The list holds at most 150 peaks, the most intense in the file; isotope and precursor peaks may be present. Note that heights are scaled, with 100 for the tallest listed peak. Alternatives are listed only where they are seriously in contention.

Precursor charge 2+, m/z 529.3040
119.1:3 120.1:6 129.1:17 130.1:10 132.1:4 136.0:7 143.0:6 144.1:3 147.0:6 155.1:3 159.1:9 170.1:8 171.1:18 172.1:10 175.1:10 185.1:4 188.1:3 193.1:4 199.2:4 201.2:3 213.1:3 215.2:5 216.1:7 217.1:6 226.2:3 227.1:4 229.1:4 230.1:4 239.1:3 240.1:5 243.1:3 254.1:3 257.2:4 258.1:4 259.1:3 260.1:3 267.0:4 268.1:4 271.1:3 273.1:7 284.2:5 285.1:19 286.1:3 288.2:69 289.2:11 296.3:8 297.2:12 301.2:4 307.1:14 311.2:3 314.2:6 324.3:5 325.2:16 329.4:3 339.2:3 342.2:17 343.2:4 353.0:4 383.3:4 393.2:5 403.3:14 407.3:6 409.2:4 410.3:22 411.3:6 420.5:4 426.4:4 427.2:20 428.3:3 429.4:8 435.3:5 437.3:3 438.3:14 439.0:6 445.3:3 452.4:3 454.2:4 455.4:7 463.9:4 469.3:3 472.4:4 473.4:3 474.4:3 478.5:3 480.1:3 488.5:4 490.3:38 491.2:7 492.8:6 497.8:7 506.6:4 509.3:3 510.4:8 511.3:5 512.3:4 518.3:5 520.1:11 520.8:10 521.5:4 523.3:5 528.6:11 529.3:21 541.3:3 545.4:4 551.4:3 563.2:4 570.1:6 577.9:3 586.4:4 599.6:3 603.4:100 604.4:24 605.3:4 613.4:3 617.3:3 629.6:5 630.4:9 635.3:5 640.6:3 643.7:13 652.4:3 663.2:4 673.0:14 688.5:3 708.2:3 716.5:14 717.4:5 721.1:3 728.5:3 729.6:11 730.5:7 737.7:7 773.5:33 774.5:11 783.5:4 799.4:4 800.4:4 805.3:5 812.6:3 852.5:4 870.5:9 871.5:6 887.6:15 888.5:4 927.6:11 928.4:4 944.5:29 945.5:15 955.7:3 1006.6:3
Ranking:
- LGNGILSDIR - firm, 99%
PTMs: none
Chemical formula: C45H80N14O15
Neutral mass: 1056.593 Da
Order not fixed by the main ion series: none
Peak assignments:
ion	m/z
y5	603.4
y2	288.2
y4	490.3
y7	773.5
y9	944.5
y5 M+1	604.4
a5	427.2
b3	285.1
b2	171.1
b4	342.2
b4-NH3	325.2
y9 M+1	945.5
y8	887.6
y6	716.5
b5-NH3	438.3
y3	403.3
y7 M+1	774.5
precursor-H2O++	520.1
y1	175.1
y8-NH3	870.5
b5	455.4
y4 M+1	491.2
a4	314.2
y8-NH3 M+1	871.5
b4-H2O	324.3
y6 M+1	717.4
b3-NH3	268.1
y8 M+1	888.5
a3	257.2
y5-NH3	586.4
b5-H2O	437.3
b6-NH3	551.4

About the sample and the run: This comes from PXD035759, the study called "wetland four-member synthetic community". The sample: organism: Ruminiclostridium cellulolyticum + Desulfovibrio vulgaris + Methanospirillum hungatei + Methanosaeta concilii; strain: H10 + Hildenborough + JF-1 + GP6; material: cells (quad-culture cell pellet); medium: modified VM medium with 10 g/L cellulose. Protein digestion was performed with trypsin. Tandem mass spectra were obtained on LTQ Orbitrap Elite by means of HCD fragmentation. MS2 resolution: low (0.5 m/z tolerance).